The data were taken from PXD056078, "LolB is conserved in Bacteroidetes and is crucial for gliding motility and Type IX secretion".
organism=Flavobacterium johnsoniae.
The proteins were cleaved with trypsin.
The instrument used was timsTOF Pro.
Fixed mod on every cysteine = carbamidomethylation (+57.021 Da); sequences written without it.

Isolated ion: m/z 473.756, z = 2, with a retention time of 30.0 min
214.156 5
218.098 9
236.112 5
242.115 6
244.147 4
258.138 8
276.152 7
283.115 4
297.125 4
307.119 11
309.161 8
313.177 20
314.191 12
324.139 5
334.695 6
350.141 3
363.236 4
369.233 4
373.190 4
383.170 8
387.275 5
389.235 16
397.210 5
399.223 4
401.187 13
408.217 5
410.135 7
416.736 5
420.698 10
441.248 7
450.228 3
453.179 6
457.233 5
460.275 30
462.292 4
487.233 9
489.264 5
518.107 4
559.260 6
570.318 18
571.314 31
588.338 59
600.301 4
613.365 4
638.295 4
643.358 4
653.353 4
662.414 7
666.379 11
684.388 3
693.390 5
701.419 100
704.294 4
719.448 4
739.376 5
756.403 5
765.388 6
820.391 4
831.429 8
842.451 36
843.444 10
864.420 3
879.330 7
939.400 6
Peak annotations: {"276.152": "y(2)", "389.235": "y(3)", "460.275": "y(4)", "588.338": "y(5)", "701.419": "y(6)", "416.736": "y(7)++", "487.233": "b(4)", "570.318": "y(5)-H2O", "571.314": "y(5)-NH3", "684.388": "y(6)-NH3", "408.217": "y(7)-NH3++", "653.353": "b(6)-H2O", "218.098": "a(2)", "373.190": "int MLQ"}
Matches:
1. NMLQAIEK: near certain
Mods: none; Formula: C40H71N11O13S; Share of listed intensity explained: 47%; Bonds covered: 6 of 7; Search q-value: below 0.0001; Source protein: Ribosome-recycling factor (frr, A5FMF6); Neutral mass: 945.497 Da